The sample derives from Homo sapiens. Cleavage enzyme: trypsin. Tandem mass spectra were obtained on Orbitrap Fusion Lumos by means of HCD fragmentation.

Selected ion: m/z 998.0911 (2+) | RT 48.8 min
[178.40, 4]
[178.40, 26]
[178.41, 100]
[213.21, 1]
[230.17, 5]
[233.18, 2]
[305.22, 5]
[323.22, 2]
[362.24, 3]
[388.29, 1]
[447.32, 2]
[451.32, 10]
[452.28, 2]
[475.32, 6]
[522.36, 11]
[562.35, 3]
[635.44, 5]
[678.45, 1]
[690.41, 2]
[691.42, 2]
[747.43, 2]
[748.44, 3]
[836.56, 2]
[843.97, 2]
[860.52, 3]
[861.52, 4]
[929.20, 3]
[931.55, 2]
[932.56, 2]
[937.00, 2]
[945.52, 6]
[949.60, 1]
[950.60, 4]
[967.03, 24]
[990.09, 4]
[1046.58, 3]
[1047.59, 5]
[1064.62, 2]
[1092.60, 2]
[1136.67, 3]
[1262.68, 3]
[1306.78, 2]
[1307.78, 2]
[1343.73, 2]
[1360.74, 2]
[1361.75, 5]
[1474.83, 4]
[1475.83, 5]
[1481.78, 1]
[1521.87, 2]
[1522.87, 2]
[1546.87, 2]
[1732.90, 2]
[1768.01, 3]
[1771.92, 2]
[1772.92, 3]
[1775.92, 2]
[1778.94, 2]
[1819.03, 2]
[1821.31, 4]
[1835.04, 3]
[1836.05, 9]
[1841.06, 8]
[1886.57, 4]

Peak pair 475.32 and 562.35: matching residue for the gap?
The distance between the peaks is 87.03, which fits the residue mass of serine (S), 87.03.

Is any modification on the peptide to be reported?
Yes. Modification(s): a TMTpro tag on the N-terminus and a TMTpro tag on K14.

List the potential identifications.
  [TMTpro]-GISQGLADNTVIAK[TMTpro], probability 99%

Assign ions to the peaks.
mz,ion
305.22,cleaved tag
362.24,b1
447.32,a2
451.32,y1
475.32,b2
522.36,y2
562.35,b3
635.44,y3
690.41,b4
747.43,b5
860.52,b6
931.55,b7
949.60,y6
1046.58,b8
1064.62,y7
1360.74,b11

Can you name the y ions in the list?
y1, y2, y3, y6 and y7.

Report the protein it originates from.
Threonine--tRNA ligase 1, cytoplasmic (TARS1, P26639), residues 108 to 121.